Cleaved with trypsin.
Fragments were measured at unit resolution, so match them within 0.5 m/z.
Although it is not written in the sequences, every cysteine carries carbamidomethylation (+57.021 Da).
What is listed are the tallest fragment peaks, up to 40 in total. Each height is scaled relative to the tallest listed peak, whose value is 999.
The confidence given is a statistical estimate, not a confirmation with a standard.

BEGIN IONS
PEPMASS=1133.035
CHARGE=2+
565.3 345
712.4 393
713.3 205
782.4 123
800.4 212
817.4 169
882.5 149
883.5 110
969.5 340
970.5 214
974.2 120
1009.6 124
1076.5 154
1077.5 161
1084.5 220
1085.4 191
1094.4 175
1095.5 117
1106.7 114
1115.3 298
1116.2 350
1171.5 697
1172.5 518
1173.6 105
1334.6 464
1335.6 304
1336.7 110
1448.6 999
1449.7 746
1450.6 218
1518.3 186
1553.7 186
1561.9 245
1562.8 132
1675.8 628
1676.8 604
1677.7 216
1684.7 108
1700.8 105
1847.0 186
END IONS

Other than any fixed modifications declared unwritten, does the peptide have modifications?
The answer is no.

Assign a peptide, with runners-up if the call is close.
CSATGININYSDSGLFGYAVR
Match confidence: 0.99

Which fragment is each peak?
| m/z | ion |
|---|---|
| 565.3 | y5 |
| 712.4 | y6 |
| 882.5 | y8 |
| 969.5 | y9 |
| 1084.5 | y10 |
| 1171.5 | y11 |
| 1334.6 | y12 |
| 1448.6 | y13 |
| 1561.9 | y14 |
| 1675.8 | y15 |
| 974.2 | y18²⁺ |
| 1009.6 | y19²⁺ |
| 817.4 | b8 |
| 1094.4 | b10 |
| 1553.7 | b15 |
| 1700.8 | b16 |
| 800.4 | b8-NH3 |
| 1076.5 | b10-H2O |
| 1077.5 | b10-NH3 |
| 713.3 | y6 13C |
| 970.5 | y9 13C |
| 1085.4 | y10 13C |
| 1095.5 | b10 13C |
| 1172.5 | y11 13C |
| 1335.6 | y12 13C |
| 1449.7 | y13 13C |
| 1562.8 | y14 13C |
| 1676.8 | y15 13C |

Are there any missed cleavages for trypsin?
No site was missed.

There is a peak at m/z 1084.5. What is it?
Identity of m/z 1084.5: y10 - the last 10 residues (DSGLFGYAVR), charge 1+.

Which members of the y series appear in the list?
y5, y6, y8, y9, y10, y11, y12, y13, y14, y15, y18 and y19.